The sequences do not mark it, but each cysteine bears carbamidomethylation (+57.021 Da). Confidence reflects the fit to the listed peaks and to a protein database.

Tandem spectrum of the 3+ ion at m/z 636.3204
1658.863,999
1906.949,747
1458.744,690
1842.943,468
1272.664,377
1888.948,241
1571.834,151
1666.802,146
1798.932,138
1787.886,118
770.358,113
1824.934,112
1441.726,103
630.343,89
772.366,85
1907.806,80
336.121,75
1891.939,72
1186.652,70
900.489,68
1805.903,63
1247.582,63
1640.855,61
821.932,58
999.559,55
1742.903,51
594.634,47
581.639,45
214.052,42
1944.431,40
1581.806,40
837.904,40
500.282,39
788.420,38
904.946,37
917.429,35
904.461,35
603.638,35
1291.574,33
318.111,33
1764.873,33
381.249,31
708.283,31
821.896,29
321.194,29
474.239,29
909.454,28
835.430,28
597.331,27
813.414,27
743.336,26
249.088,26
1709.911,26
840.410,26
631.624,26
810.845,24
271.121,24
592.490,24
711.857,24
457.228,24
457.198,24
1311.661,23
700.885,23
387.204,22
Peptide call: TM(ox)SLWSWVNRPGELSK
Match probability: 99%
Modified residues: oxidation on M2
Molecular formula: C85H131N23O25S
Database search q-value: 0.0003
Assigned peaks:
- 249.088: b2
- 318.111: b3-H2O
- 336.121: b3
- 387.204: int SLW
- 500.282: y9^2
- 630.343: y6
- 900.489: y8
- 999.559: y9
- 1272.664: y11
- 1441.726: y12-NH3
- 1458.744: y12
- 1571.834: y13
- 1640.855: y14-H2O
- 1658.863: y14
- 1787.886: y15-H2O
- 1805.903: y15
- 1906.949: parent

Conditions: Sampled organism(s): Mus musculus. Conditions of this sample: treatment: proximity-dependent biotinylation of Lima1 interactors; extract: anti-biotin antibody enrichment of biotinylated peptides. Peptides were generated by digestion with trypsin. Spectra from timsTOF Pro. The software merged each recognised isotope cluster into one peak at charge 1.